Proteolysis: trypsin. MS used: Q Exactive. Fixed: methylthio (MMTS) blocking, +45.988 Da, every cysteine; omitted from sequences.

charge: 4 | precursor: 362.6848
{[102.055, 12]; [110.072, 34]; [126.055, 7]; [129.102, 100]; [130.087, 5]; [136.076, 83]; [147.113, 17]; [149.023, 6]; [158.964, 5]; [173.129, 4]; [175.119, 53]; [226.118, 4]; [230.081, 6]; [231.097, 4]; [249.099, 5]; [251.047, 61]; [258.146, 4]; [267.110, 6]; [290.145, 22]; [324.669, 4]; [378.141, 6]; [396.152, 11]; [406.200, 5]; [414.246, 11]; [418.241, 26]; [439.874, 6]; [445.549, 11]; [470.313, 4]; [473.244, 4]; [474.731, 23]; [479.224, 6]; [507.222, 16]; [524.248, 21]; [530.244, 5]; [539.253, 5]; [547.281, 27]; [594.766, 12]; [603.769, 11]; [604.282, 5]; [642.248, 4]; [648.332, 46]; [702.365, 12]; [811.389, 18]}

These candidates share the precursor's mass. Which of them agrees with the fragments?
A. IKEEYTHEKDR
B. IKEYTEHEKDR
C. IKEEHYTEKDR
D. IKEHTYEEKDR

Option C. How many b and y ions match? 8 for A, 7 for B, 12 for C and 7 for D.

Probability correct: 99%
What each peak is: 175.119 is y1, 290.145 is y2, 418.241 is y3, 547.281 is y4, 648.332 is y5, 324.669 is y5²⁺, 811.389 is y6, 406.200 is y6²⁺, 474.731 is y7²⁺, 539.253 is y8²⁺, 603.769 is y9²⁺, 445.549 is y10³⁺, 530.244 is y8-H2O²⁺, 594.766 is y9-H2O²⁺, 231.097 is int TE, 249.099 is int EH-H2O, 258.146 is int KE, 267.110 is int EH, 378.141 is int EEH-H2O, 396.152 is int EEH, 524.248 is int KEEH, 102.055 is immonium E, 110.072 is immonium H, 136.076 is immonium Y